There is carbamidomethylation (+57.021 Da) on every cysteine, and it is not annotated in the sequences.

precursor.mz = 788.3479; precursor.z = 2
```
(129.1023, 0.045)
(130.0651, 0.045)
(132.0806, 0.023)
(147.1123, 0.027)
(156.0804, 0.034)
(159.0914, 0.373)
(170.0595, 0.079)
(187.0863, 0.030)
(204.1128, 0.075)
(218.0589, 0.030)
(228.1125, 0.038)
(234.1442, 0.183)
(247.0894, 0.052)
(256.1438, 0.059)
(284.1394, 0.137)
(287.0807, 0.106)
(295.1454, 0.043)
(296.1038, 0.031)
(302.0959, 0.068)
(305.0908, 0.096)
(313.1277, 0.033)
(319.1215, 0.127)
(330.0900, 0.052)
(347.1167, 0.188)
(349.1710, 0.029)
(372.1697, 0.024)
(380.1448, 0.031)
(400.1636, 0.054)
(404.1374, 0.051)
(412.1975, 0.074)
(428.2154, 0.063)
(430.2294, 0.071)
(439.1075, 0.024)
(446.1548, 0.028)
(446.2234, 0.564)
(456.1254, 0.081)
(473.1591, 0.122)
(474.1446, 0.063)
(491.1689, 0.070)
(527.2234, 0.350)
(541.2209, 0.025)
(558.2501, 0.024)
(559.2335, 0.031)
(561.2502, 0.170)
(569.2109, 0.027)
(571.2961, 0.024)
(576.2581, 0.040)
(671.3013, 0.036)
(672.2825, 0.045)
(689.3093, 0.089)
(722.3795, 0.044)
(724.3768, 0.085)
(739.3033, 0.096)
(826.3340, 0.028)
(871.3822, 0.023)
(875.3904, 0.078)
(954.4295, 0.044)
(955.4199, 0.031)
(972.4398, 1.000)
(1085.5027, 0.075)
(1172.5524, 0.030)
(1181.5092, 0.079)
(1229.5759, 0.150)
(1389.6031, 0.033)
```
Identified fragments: 147.1123 = y1, 234.1442 = y2, 349.1710 = y3, 446.2234 = y4, 561.2502 = y5, 689.3093 = y6, 875.3904 = y7, 972.4398 = y8, 1172.5524 = y10, 1229.5759 = y11, 1389.6031 = y12, 347.1167 = b2, 404.1374 = b3, 491.1689 = b4, 129.1023 = y1-H2O, 428.2154 = y4-H2O, 671.3013 = y6-H2O, 672.2825 = y6-NH3, 954.4295 = y8-H2O, 955.4199 = y8-NH3, 473.1591 = b4-H2O, 319.1215 = a2, 218.0589 = internal CG, 256.1438 = internal PW-CO, 284.1394 = internal PW, 287.0807 = internal CGS-H2O, 305.0908 = internal CGS, 412.1975 = internal PWQ, 527.2234 = internal PWQD, 739.3033 = internal PWQDPD, 159.0914 = imm. W
Best hit: WCGSIPWQDPDSK - very high
PTMs: only the fixed ones; Formula: C70H98N18O22S; Calculated monoisotopic mass: 1574.6824 Da; Matched intensity: 75%; Neutral mass: 1574.681 Da; Order not fixed by the main ion series: none

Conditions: The sample was digested using trypsin. Note that the instrument was Orbitrap Fusion Lumos.